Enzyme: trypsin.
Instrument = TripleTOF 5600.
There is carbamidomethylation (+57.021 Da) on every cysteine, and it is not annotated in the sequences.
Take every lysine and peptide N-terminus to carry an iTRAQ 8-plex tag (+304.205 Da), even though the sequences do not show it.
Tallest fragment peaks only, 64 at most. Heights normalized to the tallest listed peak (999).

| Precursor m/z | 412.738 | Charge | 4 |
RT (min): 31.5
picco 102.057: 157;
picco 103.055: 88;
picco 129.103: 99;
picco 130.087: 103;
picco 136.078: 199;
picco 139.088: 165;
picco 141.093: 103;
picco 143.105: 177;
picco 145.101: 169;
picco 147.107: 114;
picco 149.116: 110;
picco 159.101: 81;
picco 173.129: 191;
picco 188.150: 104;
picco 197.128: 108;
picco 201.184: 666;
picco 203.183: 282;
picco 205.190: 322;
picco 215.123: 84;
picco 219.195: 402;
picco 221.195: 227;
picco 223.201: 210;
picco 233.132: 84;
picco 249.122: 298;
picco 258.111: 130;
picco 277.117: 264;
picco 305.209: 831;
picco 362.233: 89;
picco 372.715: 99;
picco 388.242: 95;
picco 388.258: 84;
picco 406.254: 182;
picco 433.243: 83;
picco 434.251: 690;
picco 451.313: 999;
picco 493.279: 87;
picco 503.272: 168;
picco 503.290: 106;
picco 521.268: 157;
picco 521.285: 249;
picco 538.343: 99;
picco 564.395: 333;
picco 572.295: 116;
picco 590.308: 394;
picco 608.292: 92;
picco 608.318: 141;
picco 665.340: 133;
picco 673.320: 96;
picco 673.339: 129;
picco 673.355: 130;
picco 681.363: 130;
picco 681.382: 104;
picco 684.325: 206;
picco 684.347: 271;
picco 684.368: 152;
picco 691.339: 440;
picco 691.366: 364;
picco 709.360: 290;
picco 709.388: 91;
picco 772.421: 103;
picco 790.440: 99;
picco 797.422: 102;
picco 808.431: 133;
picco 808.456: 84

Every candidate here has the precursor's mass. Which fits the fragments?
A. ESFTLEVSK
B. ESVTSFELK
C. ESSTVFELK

C

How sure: confident, 99%
Assignments: 451.31: y1+, 305.21: intact tag, 434.25: b1+, 590.31: b3-H2O+, 691.37: b4-H2O+, 564.40: y2+, 709.36: b4+, 521.29: b2+, 406.25: a1+, 503.27: b2-H2O+, 608.32: b3+, 808.43: b5+, 681.36: a4+, 493.28: a2+